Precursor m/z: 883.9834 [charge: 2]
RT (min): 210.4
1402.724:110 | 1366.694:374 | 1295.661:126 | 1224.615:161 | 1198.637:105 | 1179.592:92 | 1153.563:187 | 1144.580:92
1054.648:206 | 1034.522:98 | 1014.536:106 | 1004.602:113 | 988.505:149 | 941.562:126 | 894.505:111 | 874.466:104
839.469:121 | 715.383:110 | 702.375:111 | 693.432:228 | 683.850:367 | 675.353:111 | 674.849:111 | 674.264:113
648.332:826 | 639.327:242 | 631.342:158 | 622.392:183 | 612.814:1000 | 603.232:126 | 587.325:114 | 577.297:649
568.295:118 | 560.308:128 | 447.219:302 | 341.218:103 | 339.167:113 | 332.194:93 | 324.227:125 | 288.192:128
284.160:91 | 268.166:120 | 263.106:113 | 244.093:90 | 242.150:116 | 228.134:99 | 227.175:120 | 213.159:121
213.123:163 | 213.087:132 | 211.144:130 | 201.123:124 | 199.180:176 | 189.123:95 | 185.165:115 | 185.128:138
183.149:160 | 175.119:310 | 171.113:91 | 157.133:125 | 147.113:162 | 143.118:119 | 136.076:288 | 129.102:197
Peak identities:
ion	m/z
y2+ +GL	189.123
y3+ +V	288.192
b2+ +IP	211.144
b3+ +I	324.227
b7+	622.392
b8+ +A	693.432
b11+ +GGS	894.505
b15+	1224.615
b16+ +A	1295.661
b17+ +A	1366.694
y2-H2O+	171.113
a2+	183.149
Proposed sequence: IPIGAGLAGGSSDGAAALVGL
Reliability: firm, 98%
Mods: none
Molecular formula: C77H131N21O26
Error: -2.9 ppm
Share of listed intensity explained: 17%
Backbone bonds with an ion: 10 of 20
Observed mass: 1765.952 Da
Residues whose order the peaks leave open: I1-P2, G4-L7, G9-S11, S12-A15, G20-L21

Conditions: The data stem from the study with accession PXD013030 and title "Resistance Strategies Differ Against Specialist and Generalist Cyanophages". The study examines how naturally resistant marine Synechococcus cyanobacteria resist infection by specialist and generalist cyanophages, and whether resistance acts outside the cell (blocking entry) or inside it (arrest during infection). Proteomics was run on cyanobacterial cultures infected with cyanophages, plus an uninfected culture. The sample was digested using trypsin. Run on Q Exactive, fragmented with HCD.